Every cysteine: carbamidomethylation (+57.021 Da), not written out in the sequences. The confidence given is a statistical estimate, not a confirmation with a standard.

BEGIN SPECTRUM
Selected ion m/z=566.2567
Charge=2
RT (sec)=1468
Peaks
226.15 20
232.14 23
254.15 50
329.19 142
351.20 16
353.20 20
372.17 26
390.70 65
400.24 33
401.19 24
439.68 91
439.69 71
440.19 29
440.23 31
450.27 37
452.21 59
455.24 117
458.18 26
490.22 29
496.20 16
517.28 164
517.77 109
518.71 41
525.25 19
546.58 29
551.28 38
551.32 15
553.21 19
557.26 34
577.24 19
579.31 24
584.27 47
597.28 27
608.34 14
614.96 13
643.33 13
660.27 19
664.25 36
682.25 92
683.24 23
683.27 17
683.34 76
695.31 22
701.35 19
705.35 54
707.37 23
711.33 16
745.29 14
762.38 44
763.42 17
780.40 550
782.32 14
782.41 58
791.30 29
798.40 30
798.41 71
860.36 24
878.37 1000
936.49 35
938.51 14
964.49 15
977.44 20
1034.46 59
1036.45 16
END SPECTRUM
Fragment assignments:
232.14: y2
329.19: y3
496.20: y4
553.21: y5
682.25: y6
878.37: y8
439.69: y8++
977.44: y9
1034.46: y10
254.15: b3
351.20: b4
450.27: b5
579.31: b6
455.24: y5-H3PO4
584.27: y6-H3PO4
664.25: y6-H2O
683.34: y7-H3PO4
780.40: y8-H3PO4
860.36: y8-H2O
390.70: y8-H3PO4++
440.23: y9-H3PO4++
936.49: y10-H3PO4
705.35: b8-H3PO4
226.15: a3
551.32: a6
517.28: precursor-H3PO4++
557.26: precursor-H2O++
Sequence: PGVPVEGS(+79.97)PGR - 99%
PTMs: phosphorylation on S8
Molecular formula: C45H75N14O18P
Explained intensity: 72%
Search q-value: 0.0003
Source protein: Metal transporter CNNM3 (CNNM3, Q8NE01)
Location: 693-703
Species: Homo sapiens
Residues whose order the peaks leave open: G10-R11

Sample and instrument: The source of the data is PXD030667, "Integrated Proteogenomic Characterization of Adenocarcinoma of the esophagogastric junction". The sample was obtained from Homo sapiens. Proteins were cut into peptides with trypsin. Measurements were performed with autoflex as the instrument.